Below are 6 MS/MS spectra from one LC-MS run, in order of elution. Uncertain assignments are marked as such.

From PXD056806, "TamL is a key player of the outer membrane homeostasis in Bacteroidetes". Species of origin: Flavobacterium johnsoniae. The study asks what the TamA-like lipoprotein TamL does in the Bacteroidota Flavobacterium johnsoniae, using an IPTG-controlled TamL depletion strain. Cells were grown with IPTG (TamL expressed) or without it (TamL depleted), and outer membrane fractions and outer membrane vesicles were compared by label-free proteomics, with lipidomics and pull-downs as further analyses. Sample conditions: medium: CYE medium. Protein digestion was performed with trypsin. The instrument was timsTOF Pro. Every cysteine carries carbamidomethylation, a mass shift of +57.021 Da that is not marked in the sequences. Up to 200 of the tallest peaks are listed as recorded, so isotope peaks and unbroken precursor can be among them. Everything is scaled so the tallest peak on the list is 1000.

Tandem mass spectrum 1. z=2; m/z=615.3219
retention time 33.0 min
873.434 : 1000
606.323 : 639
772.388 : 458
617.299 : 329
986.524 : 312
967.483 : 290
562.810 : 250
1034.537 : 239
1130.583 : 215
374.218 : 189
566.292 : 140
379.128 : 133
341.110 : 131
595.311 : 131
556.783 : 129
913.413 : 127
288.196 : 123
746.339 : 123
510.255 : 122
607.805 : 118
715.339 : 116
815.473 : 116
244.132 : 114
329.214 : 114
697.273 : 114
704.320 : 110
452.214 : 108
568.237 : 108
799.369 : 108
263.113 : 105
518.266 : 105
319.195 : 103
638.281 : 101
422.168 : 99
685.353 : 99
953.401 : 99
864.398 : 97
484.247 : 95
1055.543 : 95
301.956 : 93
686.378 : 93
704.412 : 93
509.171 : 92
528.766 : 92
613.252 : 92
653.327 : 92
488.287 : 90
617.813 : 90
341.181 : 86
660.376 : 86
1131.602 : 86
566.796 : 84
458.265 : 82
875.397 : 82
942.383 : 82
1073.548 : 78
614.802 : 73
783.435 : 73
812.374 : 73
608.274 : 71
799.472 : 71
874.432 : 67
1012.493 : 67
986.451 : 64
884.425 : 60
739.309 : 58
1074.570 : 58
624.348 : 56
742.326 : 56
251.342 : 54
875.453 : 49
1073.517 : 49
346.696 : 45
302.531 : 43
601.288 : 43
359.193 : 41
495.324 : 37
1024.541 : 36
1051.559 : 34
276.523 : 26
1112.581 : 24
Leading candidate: VGSLTN[-17.0265]GGELTAK [0.70]
Peak identities:
| m/z | ion |
|---|---|
| 244.132 | b3 |
| 319.195 | y3 |
| 341.110 | int(N[-17.0265]GGE) |
| 359.193 | int(GSLT) |
| 458.265 | b5 |
| 528.766 | y11-NH3++ |
| 556.783 | y12-H2O++ |
| 606.323 | p-H2O++ |
| 772.388 | y8 |
| 873.434 | y9 |
| 874.432 | y9 13C |
| 986.524 | y10 |
| 1012.493 | b11 |
| 1055.543 | y11-H2O |
| 1073.548 | y11 |
| 1112.581 | y12-H2O |
| 1130.583 | y12 |

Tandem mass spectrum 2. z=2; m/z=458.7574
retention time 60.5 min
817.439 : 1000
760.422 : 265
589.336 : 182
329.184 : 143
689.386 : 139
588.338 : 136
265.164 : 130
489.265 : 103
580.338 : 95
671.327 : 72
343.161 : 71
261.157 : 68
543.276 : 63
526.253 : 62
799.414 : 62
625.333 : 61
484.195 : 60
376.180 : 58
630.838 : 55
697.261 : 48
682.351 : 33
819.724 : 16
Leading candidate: VGATVLDNK [0.99]
Mods: none
Calculated monoisotopic mass: 915.5025 Da
Taxon: Flavobacterium johnsoniae
Peak identities:
| m/z | ion |
|---|---|
| 261.157 | y2 |
| 329.184 | b4 |
| 343.161 | int(LDN) |
| 376.180 | y3 |
| 489.265 | y4 |
| 588.338 | y5 |
| 689.386 | y6 |
| 760.422 | y7 |
| 817.439 | y8 |

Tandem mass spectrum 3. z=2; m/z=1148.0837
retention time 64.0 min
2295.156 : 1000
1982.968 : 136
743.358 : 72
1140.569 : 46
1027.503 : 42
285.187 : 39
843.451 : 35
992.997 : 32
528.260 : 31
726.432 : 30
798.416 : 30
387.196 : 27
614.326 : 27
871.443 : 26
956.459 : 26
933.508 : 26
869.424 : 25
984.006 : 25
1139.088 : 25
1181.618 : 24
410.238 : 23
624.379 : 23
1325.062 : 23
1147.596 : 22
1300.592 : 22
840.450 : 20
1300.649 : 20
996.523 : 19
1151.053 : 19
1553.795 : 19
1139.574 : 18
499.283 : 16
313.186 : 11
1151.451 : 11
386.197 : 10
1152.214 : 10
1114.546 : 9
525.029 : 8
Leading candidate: AGIAPLTTDGVNASAGGVQ[+0.9840]INDPR [0.80]; AGIAPLTTDGVNASAGGVQIN[+0.9840]DPR [0.05]
Taxon: Flavobacterium johnsoniae
Peak identities for the first candidate:
| m/z | ion |
|---|---|
| 313.186 | b4 |
| 387.196 | y3 |
| 410.238 | b5 |
| 614.326 | y5 |
| 624.379 | b7 |
| 743.358 | y6 |
| 840.450 | b9 |
| 956.459 | y9 |
| 996.523 | b11 |
| 1027.503 | y10 |
| 1114.546 | y11 |
| 1139.088 | p-H2O++ |
| 1139.574 | p-NH3++ |
| 1181.618 | b13 |
| 1982.968 | y20 |
| 2295.156 | p |

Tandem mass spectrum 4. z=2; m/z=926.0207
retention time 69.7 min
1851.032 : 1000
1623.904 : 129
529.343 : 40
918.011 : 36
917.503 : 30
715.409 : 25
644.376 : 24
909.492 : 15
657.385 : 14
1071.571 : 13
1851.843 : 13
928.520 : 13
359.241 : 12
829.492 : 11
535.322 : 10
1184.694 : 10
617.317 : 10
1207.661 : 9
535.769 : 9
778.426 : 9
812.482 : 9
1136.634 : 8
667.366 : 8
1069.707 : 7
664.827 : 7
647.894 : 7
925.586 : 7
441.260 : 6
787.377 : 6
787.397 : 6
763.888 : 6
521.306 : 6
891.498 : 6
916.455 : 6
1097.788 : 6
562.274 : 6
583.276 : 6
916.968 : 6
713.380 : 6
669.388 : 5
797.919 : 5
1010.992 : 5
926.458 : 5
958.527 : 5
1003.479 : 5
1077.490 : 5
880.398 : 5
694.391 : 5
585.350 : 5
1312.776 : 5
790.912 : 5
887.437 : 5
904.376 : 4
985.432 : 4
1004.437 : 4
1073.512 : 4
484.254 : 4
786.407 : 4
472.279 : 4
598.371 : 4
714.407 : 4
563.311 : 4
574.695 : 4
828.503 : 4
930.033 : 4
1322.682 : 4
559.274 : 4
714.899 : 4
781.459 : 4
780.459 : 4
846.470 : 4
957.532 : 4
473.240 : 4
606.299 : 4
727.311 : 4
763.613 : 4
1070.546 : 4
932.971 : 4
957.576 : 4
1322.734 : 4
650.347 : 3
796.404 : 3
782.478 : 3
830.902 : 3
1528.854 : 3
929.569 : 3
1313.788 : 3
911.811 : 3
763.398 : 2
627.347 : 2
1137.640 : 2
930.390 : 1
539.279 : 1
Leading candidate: NIPVDKLNEIAN[+0.9840]GLLAR [0.90]
Mods: deamidation on N12
Calculated monoisotopic mass: 1850.0262 Da
Taxon: Flavobacterium johnsoniae
Peak identities:
| m/z | ion |
|---|---|
| 359.241 | y3 |
| 529.343 | y5 |
| 539.279 | b5 |
| 627.347 | y6-NH3 |
| 644.376 | y6 |
| 650.347 | b6-NH3 |
| 667.366 | b6 |
| 714.407 | y13++ |
| 715.409 | y7 |
| 780.459 | b7 |
| 828.503 | y8 |
| 917.503 | p-NH3++ |
| 918.011 | p-NH3++ 13C |
| 957.532 | y9 |
| 1071.571 | y10 |
| 1136.634 | b10 |
| 1137.640 | b10 13C |
| 1207.661 | b11 |
| 1312.776 | y12 |
| 1313.788 | y12 13C |
| 1322.682 | b12 |
| 1623.904 | y15 |
| 1851.032 | p |

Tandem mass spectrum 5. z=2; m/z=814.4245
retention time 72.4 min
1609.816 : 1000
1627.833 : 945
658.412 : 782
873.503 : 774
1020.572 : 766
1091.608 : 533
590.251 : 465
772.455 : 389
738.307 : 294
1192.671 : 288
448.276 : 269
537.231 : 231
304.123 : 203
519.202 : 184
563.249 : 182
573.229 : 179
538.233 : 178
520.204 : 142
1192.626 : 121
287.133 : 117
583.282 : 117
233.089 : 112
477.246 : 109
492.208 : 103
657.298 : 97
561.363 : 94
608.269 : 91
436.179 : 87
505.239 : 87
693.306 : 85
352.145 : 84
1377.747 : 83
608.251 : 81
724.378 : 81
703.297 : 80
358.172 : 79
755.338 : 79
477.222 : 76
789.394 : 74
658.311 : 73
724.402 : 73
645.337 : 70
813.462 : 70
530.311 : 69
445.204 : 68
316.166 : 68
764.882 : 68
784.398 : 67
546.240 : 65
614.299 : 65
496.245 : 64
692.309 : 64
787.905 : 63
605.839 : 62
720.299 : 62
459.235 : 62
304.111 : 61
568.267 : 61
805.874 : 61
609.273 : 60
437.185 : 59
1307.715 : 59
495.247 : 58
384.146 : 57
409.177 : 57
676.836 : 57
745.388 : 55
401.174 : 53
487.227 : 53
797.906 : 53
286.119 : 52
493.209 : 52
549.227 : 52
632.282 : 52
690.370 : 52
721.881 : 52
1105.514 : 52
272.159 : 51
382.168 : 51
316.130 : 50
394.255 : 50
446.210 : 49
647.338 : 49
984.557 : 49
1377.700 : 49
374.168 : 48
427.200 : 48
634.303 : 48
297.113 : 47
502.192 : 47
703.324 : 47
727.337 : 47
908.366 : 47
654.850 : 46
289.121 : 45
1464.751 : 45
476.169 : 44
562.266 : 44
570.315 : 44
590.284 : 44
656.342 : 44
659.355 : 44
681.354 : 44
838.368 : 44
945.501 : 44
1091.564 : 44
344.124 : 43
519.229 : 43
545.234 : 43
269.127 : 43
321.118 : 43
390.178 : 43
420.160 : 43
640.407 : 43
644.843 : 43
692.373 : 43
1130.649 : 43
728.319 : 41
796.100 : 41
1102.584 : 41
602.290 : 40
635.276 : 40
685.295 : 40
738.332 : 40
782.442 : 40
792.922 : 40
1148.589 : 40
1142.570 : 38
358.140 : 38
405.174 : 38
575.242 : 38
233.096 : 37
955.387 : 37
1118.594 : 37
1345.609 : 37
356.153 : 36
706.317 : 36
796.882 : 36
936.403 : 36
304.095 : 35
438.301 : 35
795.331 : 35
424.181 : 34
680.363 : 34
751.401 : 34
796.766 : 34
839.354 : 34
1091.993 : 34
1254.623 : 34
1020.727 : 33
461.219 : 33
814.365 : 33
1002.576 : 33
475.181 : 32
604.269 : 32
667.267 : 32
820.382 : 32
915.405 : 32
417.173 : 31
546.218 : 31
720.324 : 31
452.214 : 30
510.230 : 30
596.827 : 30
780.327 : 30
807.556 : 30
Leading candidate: YSANTAFTNPISTLK [0.99]
Mods: none
Calculated monoisotopic mass: 1626.8253 Da
Peak identities:
| m/z | ion |
|---|---|
| 233.089 | b2-H2O |
| 269.127 | int(ANT-H2O) |
| 287.133 | int(ANT) |
| 358.172 | int(ANTA) |
| 374.168 | int(SANT) |
| 436.179 | b4 |
| 448.276 | y4 |
| 519.229 | b5-H2O |
| 537.231 | b5 |
| 561.363 | y5 |
| 590.251 | b6-H2O |
| 596.827 | y11++ |
| 608.269 | b6 |
| 609.273 | b6 13C |
| 640.407 | y6-H2O |
| 644.843 | y12-H2O++ |
| 645.337 | y12-NH3++ |
| 658.412 | y6 |
| 680.363 | y13-H2O++ |
| 724.378 | y14-NH3++ |
| 727.337 | a7 |
| 738.307 | b7-NH3 |
| 755.338 | b7 |
| 772.455 | y7 |
| 838.368 | b8-H2O |
| 839.354 | b8-NH3 |
| 873.503 | y8 |
| 1002.576 | y9-H2O |
| 1020.572 | y9 |
| 1091.608 | y10 |
| 1192.671 | y11 |
| 1377.747 | y13 |
| 1464.751 | y14 |
| 1627.833 | p |

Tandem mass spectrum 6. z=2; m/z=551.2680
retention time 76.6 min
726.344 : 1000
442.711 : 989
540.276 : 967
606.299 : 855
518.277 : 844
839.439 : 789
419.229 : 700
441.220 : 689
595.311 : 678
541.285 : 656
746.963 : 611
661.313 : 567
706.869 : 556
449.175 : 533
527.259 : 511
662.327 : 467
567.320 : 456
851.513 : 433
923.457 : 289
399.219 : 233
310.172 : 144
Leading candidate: DFLADVMKY [0.99]
Mods: none
Calculated monoisotopic mass: 1100.5212 Da
Taxon: Flavobacterium johnsoniae
Peak identities:
| m/z | ion |
|---|---|
| 310.172 | y2 |
| 399.219 | int(LADV) |
| 441.220 | y3 |
| 540.276 | y4 |
| 661.313 | b6 |
| 726.344 | y6 |
| 839.439 | y7 |